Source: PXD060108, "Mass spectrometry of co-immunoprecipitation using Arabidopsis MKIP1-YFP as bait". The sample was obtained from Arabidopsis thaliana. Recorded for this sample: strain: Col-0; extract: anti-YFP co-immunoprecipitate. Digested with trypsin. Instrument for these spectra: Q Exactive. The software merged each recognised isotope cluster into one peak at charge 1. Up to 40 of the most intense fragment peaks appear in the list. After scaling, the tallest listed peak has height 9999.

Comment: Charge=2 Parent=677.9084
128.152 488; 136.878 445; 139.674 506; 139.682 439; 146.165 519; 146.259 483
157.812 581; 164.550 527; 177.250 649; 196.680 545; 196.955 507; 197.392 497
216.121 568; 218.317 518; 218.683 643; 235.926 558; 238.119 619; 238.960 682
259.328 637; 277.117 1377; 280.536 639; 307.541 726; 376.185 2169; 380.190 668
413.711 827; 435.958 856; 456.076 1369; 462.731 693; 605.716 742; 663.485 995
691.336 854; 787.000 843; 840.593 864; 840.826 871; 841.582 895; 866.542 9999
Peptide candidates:
- EFVIPITGPLIR, 90%
Mods: none; Chemical formula: C65H107N15O16; Error: +0.2 ppm; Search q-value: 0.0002
Labelled peaks: 277.117 b2, 376.185 b3, 866.542 y8